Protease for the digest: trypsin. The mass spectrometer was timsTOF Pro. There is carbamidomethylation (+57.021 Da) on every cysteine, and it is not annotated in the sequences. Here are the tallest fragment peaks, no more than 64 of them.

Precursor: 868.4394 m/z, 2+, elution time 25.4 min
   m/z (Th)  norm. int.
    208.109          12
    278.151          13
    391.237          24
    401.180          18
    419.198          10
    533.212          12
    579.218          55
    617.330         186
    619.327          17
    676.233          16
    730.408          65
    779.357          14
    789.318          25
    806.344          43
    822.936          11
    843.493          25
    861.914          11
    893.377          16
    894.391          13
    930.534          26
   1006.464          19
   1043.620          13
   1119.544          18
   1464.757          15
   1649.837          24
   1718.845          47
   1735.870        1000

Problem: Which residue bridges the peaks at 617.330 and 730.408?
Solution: With a residue mass of 113.084, leucine or isoleucine (L/I) matches the gap of 113.078.

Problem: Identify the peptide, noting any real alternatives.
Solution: SPSFCNLSILPELMK (confidence 99%)

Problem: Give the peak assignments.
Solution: 278.151 is y2, 391.237 is y3, 617.330 is y5, 730.408 is y6, 843.493 is y7, 930.534 is y8, 1043.620 is y9, 1464.757 is y12, 419.198 is b4, 579.218 is b5, 806.344 is b7, 893.377 is b8, 1006.464 is b9, 1119.544 is b10, 401.180 is b4-18, 676.233 is b6-17, 789.318 is b7-17, 1735.870 is parent

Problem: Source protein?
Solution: NADH-quinone oxidoreductase subunit D (nuoD, B2ULZ0), residues 377 to 391.

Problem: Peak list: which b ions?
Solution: b4, b5, b7, b8, b9 and b10.